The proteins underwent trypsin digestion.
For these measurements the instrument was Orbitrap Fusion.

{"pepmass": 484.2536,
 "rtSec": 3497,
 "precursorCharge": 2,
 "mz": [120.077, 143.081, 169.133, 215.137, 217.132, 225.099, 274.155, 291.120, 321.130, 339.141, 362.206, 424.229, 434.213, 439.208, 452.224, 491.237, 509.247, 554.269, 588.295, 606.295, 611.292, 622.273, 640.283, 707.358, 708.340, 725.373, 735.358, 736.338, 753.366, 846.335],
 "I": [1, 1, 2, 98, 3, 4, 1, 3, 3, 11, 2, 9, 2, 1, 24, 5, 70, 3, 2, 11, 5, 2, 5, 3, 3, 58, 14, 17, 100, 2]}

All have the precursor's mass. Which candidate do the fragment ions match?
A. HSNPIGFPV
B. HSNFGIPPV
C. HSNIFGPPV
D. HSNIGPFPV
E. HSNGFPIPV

Choice D (HSNIGPFPV). Number of matched b and y ions: 6 for A, 4 for B, 5 for C, 8 for D and 5 for E.

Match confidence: almost certain, 99%
Peak annotations: 753.366 (b7), 215.137 (y2), 509.247 (b5), 725.373 (a7), 452.224 (b4), 736.338 (b7-NH3), 735.358 (b7-H2O), 606.295 (b6), 339.141 (b3), 424.229 (a4), 491.237 (b5-H2O), 225.099 (b2), 321.130 (b3-H2O), 362.206 (y3), 588.295 (b6-H2O), 434.213 (b4-H2O)